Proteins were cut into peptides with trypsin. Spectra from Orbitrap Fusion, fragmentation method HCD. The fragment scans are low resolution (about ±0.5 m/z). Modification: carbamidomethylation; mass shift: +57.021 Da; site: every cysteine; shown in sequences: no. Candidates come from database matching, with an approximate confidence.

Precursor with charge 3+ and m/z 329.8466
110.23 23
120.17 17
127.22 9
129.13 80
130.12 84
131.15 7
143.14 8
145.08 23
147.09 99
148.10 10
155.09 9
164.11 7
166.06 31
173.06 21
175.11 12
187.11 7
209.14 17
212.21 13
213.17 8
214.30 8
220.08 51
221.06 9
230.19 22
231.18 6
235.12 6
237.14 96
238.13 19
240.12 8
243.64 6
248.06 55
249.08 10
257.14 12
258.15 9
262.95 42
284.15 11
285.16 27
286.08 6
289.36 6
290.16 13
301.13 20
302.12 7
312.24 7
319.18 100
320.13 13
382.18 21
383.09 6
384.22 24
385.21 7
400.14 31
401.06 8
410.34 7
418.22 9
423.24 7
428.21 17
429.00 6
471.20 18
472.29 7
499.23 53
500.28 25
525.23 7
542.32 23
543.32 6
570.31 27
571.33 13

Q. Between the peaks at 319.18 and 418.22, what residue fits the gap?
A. It works out to 99.04, which fits valine (V) (residue mass 99.07).

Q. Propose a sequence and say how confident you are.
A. VHFDAVATK - 99%

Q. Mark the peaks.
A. 319.18 -> y3; 147.09 -> y1; 237.14 -> b2; 130.12 -> y1-NH3; 129.13 -> y1-H2O; 248.06 -> y2; 499.23 -> b4; 570.31 -> b5; 384.22 -> b3; 230.19 -> y2-H2O; 209.14 -> a2; 120.17 -> Imm-F; 571.33 -> b5 iso1; 418.22 -> y4; 385.21 -> b3 iso1

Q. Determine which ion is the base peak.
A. Assignment for m/z 319.18: y3, i.e. the last 3 residues (ATK), charge 1+.